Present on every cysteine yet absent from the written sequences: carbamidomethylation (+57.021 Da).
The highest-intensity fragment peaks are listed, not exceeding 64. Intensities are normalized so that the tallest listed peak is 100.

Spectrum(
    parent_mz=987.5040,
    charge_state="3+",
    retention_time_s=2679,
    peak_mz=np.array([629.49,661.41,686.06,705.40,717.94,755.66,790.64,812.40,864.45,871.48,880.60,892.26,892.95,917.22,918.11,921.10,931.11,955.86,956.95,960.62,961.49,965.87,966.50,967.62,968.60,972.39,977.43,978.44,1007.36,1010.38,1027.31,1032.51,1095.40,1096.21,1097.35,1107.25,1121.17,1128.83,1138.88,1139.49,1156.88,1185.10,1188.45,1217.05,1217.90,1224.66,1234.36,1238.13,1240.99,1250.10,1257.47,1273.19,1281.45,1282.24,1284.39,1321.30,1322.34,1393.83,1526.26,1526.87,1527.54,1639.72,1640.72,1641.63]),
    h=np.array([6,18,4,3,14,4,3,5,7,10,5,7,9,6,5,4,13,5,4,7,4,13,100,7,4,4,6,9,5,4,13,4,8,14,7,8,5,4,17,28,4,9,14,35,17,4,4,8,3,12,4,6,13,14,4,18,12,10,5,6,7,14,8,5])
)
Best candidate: GIDIEGVSHVINYELPKDM(ox)EFFVHR [99%]
Chemical formula: C134H202N34O40S
Precursor mass error: +12.3 ppm
Explained intensity: 38%
Bonds covered: 12 of 24
From protein: DEAD-box ATP-dependent RNA helicase CshB (cshB, A0A2T5ILC8)
Residues: 305-329
Protein's organism: Trichococcus patagoniensis
Precursor neutral mass: 2959.490 Da
Residues the ladder does not order: G1-I4, I11-N12, Y13-E14, P16-K17, D18-H24
Assigned peaks: y8 (1096.21), y10 +PK (1321.30), y10 2+ (661.41), y11 2+ +L (717.94), y15 2+ (977.43), y16 2+ +V (1027.31), y17 2+ +H (1095.40), y18 2+ +S (1139.49), y19 2+ +V (1188.45), y20 2+ +G (1217.05), y21 2+ +E (1281.45), b10 (1007.36), b12 +IN (1234.36), b15 +YEL (1639.72), b24 2+ (1393.83), y8 isotope (1097.35), y10 isotope (1322.34), b15 isotope (1640.72)

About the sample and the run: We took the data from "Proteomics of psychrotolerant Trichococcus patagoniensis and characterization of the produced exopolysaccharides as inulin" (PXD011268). The sample under study is from Trichococcus patagoniensis. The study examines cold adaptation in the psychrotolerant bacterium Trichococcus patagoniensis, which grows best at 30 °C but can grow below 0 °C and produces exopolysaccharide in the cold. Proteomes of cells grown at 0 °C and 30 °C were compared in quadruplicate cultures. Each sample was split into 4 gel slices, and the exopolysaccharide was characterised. Recorded for this sample: strain: DSM 18806T; material: cells; treatment: growth at 0 °C; extract: French press lysate, in-gel tryptic digest; fraction: gel slice c. Protease for the digest: trypsin. For these measurements the instrument was LTQ Orbitrap and fragmentation was done by CID. Fragment masses are of low resolution, good to about 0.5 m/z.